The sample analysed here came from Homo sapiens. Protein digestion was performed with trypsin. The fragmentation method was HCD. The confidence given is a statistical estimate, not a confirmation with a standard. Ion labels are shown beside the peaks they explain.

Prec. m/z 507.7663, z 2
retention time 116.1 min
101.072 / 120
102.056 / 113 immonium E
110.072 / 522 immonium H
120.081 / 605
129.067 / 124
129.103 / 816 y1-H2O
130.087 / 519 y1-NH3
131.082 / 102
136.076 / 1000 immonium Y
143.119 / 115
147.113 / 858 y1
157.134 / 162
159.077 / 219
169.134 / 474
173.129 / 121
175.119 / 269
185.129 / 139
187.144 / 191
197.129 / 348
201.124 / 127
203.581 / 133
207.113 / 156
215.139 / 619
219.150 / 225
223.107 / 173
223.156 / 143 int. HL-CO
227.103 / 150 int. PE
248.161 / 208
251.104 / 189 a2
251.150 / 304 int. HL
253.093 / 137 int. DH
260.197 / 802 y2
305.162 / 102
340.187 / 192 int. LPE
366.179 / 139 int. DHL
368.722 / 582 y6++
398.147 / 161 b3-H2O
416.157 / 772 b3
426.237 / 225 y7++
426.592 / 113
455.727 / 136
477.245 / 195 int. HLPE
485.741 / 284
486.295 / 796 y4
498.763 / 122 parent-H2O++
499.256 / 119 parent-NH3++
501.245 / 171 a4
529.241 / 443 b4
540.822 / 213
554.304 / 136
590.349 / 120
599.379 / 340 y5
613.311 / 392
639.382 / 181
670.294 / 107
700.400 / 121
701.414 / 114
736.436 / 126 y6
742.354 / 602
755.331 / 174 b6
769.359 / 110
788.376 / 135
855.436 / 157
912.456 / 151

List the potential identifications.
YDHLPELK
ID confidence: 0.99

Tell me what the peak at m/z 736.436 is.
At m/z 736.436 the ion is y6, which denotes the last 6 residues (HLPELK), charge 1+.

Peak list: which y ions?
y1, y2, y4, y5, y6 and y7.

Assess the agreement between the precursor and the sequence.
Since the calculated m/z is 507.7664, the error works out to -0.1 ppm.